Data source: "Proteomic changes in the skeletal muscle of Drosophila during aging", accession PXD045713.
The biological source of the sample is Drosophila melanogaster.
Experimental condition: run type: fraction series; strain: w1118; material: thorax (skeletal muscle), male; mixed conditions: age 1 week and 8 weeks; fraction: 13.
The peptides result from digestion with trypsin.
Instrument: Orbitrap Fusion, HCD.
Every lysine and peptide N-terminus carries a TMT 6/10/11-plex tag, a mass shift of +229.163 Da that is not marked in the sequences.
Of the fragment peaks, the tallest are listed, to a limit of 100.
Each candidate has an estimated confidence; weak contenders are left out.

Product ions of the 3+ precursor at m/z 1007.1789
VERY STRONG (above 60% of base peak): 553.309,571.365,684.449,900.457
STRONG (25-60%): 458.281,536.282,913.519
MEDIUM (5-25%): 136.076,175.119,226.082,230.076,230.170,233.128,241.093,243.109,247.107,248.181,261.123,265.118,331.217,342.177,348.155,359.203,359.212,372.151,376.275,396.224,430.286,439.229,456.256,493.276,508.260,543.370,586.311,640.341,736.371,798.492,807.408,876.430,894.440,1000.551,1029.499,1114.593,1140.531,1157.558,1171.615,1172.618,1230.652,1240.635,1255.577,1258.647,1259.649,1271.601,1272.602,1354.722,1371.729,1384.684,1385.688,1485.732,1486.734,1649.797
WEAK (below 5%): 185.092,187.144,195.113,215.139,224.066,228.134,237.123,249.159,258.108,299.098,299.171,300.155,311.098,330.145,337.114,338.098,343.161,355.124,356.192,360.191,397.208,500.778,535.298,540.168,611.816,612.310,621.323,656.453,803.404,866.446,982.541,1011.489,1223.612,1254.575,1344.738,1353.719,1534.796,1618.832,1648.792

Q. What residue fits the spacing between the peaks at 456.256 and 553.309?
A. The spacing comes out at 97.053. That corresponds to proline (P), residue mass 97.053.

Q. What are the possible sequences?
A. EVLINDSNGSIYTLNQEPYSPPPSR
Match probability: 99%
Other candidates: none

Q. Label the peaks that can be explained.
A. 175.119 is y_1 | 359.203 is y_3 | 456.256 is y_4 | 553.309 is y_5 | 640.341 is y_6 | 803.404 is y_7 | 900.457 is y_8 | 1029.499 is y_9 | 1157.558 is y_10 | 1271.601 is y_11 | 1384.684 is y_12 | 1485.732 is y_13 | 1648.792 is y_14 | 359.212 is b_1 | 458.281 is b_2 | 571.365 is b_3 | 684.449 is b_4 | 798.492 is b_5 | 913.519 is b_6 | 1000.551 is b_7 | 1114.593 is b_8 | 1171.615 is b_9 | 1258.647 is b_10 | 1371.729 is b_11 | 1534.796 is b_12 | 342.177 is y_3-NH3 | 439.229 is y_4-NH3 | 535.298 is y_5-H2O | 536.282 is y_5-NH3 | 1011.489 is y_9-H2O | 1140.531 is y_10-NH3 | 1254.575 is y_11-NH3 | 982.541 is b_7-H2O | 1240.635 is b_10-H2O | 1353.719 is b_11-H2O | 331.217 is a_1 | 430.286 is a_2 | 543.370 is a_3 | 656.453 is a_4 | 1230.652 is a_10 | 185.092 is int(SP) | 187.144 is int(TL-CO) | 195.113 is int(PP) | 215.139 is int(TL) | 228.134 is int(IN) | 230.076 is int(ND) | 233.128 is int(PY-CO) | 237.123 is int(YT-CO) | 243.109 is int(NQ) | 247.107 is int(YT-H2O) | 258.108 is int(QE) | 261.123 is int(PY) | 265.118 is int(YT) | 330.145 is int(PYS-H2O) | 343.161 is int(IND) | 348.155 is int(PYS) | 356.192 is int(LNQ) | 372.151 is int(NQE) | 136.076 is imm Y | 230.170 is cleaved tag | 1172.618 is b_9 iso1 | 1255.577 is y_11-NH3 iso1 | 1259.649 is b_10 iso1 | 1272.602 is y_11 iso1 | 1354.722 is b_11-H2O iso1 | 1385.688 is y_12 iso1 | 1486.734 is y_13 iso1 | 1649.797 is y_14 iso1